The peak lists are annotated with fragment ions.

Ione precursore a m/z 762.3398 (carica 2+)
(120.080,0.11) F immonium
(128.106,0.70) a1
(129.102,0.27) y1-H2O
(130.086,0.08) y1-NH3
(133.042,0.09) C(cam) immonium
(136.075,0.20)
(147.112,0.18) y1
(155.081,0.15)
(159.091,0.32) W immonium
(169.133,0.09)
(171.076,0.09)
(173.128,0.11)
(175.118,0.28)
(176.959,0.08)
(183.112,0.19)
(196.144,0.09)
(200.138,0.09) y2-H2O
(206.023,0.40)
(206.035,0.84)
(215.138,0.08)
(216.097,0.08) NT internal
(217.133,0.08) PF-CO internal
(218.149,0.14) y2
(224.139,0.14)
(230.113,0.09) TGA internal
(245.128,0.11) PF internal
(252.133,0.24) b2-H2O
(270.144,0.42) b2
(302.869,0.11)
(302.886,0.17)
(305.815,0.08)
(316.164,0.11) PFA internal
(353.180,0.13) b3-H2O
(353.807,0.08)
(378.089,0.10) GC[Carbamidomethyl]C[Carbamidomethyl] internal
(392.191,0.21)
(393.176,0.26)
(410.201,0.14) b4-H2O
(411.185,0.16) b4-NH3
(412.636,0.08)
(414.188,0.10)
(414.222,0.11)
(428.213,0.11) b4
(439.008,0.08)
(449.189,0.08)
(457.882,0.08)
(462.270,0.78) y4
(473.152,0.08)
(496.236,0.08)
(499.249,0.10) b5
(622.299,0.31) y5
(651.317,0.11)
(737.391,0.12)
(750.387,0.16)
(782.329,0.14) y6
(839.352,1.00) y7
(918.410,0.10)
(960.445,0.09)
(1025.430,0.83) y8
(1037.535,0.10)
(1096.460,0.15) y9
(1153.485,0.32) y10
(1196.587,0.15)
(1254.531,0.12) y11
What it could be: {"[Acetyl]-LNTGAWGC[Carbamidomethyl]C[Carbamidomethyl]PFAK": "80%"}
Neutral mass: 1522.665 Da

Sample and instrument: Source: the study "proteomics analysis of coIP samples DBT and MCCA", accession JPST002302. Sampled organism(s): Mus musculus. Experimental condition: treatment: anti-DBT antibody pull-down. Digestion enzyme: trypsin. The fragmentation method was HCD, and the measurements were made on Q Exactive.